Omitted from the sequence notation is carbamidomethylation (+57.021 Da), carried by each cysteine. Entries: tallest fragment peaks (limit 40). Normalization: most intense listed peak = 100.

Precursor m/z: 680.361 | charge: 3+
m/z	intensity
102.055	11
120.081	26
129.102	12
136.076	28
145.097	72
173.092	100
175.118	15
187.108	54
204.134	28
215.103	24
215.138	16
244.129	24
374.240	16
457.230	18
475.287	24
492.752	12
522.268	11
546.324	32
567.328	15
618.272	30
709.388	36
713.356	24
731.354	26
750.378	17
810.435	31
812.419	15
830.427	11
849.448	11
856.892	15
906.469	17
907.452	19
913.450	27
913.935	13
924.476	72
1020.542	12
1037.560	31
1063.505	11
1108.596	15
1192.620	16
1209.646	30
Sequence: TAATSADIVTALNTYATGLGK (prob. 99%)
Calculated monoisotopic mass: 2038.0582 Da
Backbone bonds with an ion: 14 of 20
From protein: Flagellin (flgL1, Q1MLC9)
Species: Rhizobium johnstonii
Neutral mass: 2038.061 Da
Stretches of unproven order: T1-A2, T4-D7, G18-L19, G20-K21
Peak annotations:
204.134,y2
374.240,y4
475.287,y5
546.324,y6
709.388,y7
810.435,y8
924.476,y9
1037.560,y10
1108.596,y11
1209.646,y12
173.092,b2
244.129,b3
618.272,b7
731.354,b8
830.427,b9
129.102,y1-H2O
187.108,y2-NH3
906.469,y9-H2O
907.452,y9-NH3
1020.542,y10-NH3
1192.620,y12-NH3
812.419,b9-H2O
145.097,a2
136.076,immonium Y

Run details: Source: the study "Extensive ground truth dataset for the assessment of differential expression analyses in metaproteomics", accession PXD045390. Protease for the digest: trypsin. Fragmentation: HCD; instrument: Orbitrap Exploris 480.